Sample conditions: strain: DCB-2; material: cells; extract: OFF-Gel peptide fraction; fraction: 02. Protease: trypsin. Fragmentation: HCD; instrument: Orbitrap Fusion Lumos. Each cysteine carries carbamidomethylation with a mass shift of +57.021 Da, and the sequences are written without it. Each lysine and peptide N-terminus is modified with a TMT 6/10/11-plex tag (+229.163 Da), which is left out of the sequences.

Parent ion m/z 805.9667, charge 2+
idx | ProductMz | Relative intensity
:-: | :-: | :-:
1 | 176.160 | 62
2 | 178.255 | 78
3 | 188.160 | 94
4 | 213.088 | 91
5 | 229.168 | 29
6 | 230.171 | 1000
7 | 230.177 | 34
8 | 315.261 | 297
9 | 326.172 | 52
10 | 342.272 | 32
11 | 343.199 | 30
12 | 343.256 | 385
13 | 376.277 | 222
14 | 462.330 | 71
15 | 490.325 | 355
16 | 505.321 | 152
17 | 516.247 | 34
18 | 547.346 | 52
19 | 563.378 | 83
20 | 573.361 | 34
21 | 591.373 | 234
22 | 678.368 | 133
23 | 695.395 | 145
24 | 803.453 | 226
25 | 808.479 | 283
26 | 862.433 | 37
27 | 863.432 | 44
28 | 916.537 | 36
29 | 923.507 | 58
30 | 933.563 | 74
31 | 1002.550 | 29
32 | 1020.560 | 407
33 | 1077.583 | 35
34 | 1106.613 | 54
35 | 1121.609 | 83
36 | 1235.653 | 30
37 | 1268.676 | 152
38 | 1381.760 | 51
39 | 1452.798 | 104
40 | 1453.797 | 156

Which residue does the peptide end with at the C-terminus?
K, lysine.

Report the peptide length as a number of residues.
9 residues long.

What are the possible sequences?
IFTPDLW(+3.99)EK
Estimated probability: 0.90

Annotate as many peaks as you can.
213.088 -> int PD; 230.171 -> tag ion; 315.261 -> a1; 326.172 -> int PDL; 343.256 -> b1; 376.277 -> y1; 462.330 -> a2; 490.325 -> b2; 505.321 -> y2; 516.247 -> int PDLW(+3.99); 563.378 -> a3; 573.361 -> b3-18; 591.373 -> b3; 678.368 -> y3-17; 695.395 -> y3; 803.453 -> b5; 808.479 -> y4; 916.537 -> b6; 923.507 -> y5; 1002.550 -> y6-18; 1020.560 -> y6; 1106.613 -> b7; 1121.609 -> y7; 1235.653 -> b8; 1268.676 -> y8

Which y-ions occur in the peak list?
y1, y2, y3, y4, y5, y6, y7 and y8.

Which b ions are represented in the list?
b1, b2, b3, b5, b6, b7 and b8.